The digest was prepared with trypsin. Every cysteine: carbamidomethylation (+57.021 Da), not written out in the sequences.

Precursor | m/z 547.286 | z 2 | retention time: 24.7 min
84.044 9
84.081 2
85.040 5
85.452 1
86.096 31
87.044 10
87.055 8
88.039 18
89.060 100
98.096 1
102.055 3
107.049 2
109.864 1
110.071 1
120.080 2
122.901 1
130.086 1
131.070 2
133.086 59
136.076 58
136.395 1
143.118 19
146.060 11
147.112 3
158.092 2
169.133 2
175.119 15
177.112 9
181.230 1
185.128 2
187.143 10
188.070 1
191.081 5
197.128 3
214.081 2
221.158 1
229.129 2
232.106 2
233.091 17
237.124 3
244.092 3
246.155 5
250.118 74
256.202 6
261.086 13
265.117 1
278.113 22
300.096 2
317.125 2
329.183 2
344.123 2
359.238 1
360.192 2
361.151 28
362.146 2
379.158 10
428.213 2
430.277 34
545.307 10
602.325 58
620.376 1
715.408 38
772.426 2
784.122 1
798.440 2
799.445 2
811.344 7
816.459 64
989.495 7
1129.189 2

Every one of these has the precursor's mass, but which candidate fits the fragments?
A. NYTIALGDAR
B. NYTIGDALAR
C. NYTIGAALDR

B, which is NYTIGDALAR. Count the b and y ions that match: 7 for A, 10 for B and 7 for C.

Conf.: almost certain, 99%
Fragment assignments:
| m/z | ion |
|---|---|
| 86.10 | imm(L/I) |
| 87.06 | a1 |
| 88.04 | imm(D) |
| 136.08 | imm(Y) |
| 158.09 | y1-NH3 |
| 175.12 | y1 |
| 185.13 | AL internal |
| 229.13 | y2-NH3 |
| 237.12 | YT-CO internal |
| 244.09 | GDA internal |
| 246.16 | y2 |
| 250.12 | a2 |
| 261.09 | b2-NH3 |
| 265.12 | YT internal |
| 278.11 | b2 |
| 359.24 | y3 |
| 361.15 | b3-H2O |
| 379.16 | b3 |
| 430.28 | y4 |
| 545.31 | y5 |
| 602.33 | y6 |
| 715.41 | y7 |
| 798.44 | y8-H2O |
| 816.46 | y8 |